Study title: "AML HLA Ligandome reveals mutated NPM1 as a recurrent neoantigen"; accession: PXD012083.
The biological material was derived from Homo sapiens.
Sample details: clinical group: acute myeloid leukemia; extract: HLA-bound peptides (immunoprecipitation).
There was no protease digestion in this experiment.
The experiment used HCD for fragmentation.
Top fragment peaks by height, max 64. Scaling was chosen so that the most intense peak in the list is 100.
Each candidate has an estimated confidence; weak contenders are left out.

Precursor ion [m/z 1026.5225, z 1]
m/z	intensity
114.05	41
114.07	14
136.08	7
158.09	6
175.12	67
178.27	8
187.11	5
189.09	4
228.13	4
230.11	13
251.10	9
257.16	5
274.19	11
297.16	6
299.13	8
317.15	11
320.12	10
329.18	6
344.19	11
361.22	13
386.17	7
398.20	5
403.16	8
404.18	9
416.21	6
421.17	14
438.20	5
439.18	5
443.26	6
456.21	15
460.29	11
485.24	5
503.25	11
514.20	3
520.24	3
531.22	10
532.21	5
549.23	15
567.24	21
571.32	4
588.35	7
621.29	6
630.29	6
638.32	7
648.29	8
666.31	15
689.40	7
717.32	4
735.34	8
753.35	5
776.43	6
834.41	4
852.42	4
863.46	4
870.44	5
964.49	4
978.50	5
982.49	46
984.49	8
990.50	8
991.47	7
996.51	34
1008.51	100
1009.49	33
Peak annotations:
y1 175.12
y2 274.19
y3 361.22
y4 460.29
y5 588.35
y6 689.40
y7 776.43
y8 863.46
b2 251.10
b4 439.18
b5 567.24
b6 666.31
b7 753.35
b8 852.42
y4-NH3 443.26
y5-NH3 571.32
b4-H2O 421.17
b5-H2O 549.23
b6-H2O 648.29
b7-H2O 735.34
b8-H2O 834.41
a6 638.32
parent-H2O 1008.51
parent-NH3 1009.49
VS internal 187.11
ST internal 189.09
QV internal 228.13
TQ internal 230.11
STQ-H2O internal 299.13
STQ internal 317.15
TQV internal 329.18
SSTQ internal 404.18
STQV internal 416.21
imm Y 136.08
Proposed sequence: YSSTQVSVR
How sure: 0.99
Not ruled out: nothing close
Mods: none
Molecular formula: C43H71N13O16
Theoretical neutral mass: 1025.5142 Da
Precursor error: +1.0 ppm
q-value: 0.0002
Source protein: Dolichyl-diphosphooligosaccharide--protein glycosyltransferase 48 kDa subunit (DDOST, P39656)
Organism: Homo sapiens
Observed mass: 1025.515 Da